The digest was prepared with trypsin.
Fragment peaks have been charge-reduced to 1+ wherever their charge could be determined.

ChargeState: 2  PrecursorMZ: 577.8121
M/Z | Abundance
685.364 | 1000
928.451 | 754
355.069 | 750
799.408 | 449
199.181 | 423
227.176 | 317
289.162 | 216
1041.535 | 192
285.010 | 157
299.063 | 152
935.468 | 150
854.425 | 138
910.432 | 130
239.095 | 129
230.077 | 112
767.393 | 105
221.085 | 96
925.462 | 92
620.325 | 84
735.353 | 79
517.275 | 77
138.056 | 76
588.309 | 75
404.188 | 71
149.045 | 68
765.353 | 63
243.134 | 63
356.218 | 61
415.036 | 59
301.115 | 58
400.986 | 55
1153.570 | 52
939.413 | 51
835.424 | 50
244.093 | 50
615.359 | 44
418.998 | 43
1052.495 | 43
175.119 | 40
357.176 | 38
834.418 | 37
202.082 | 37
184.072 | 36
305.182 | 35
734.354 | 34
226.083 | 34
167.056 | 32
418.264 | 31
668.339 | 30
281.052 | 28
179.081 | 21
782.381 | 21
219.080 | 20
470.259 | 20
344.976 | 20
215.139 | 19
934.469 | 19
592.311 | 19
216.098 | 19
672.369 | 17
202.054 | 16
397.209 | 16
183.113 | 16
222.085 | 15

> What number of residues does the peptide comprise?
The peptide is 10 residues long.

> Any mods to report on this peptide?
No modifications to list.

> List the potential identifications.
* ILENPALDNR [99%]

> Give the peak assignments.
y6 (685.364); y8 (928.451); y7 (799.408); a2 (199.181); b2 (227.176); y2 (289.162); y9 (1041.535); y8-H2O (910.432); int DN (230.077); y4 (517.275); y5 (588.309); y3 (404.188); int LE (243.134); b3 (356.218); int EN (244.093); y1 (175.119); int LEN (357.176); int DN-CO (202.082); int EN-H2O (226.083); y6-NH3 (668.339); y7-NH3 (782.381); b4 (470.259); int LE-CO (215.139); int EN-CO (216.098); int PALD (397.209)

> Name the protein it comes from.
Ecdysone 20-monooxygenase-like (LOC113499203, A0A7E5W578, Trichoplusia ni), residues 313 to 322.

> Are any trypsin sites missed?
The peptide contains none.

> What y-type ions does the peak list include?
y1, y2, y3, y4, y5, y6, y7, y8 and y9.